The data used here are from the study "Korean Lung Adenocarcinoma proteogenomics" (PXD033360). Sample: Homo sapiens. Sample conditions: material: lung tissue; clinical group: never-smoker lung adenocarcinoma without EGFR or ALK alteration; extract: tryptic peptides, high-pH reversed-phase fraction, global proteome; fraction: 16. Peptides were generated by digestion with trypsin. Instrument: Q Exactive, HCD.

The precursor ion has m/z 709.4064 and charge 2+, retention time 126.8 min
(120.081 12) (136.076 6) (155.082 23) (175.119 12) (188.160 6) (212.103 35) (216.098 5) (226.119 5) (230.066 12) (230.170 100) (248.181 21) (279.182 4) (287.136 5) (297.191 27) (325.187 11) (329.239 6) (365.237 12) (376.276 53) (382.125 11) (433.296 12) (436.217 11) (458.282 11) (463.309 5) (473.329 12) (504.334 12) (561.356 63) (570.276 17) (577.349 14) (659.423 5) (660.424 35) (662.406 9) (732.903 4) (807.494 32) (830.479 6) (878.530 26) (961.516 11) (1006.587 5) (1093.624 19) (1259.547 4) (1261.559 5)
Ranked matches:
- GPGLSQAFVGQK[+229.1629]	99%
Precursor error: +3.8 ppm
Bonds covered: 10 of 11
Protein: Filamin-C (FLNC, Q14315)
Protein's organism: Homo sapiens
Order not fixed by the main ion series: G1-P2
Fragment annotation: 120.081 imm. F; 155.082 b2; 212.103 b3; 216.098 int. SQ; 230.170 intact tag; 287.136 int. SQA; 297.191 a4; 325.187 b4; 376.276 y1; 504.334 y2; 561.356 y3; 660.424 y4; 807.494 y5; 878.530 y6; 1006.587 y7; 1093.624 y8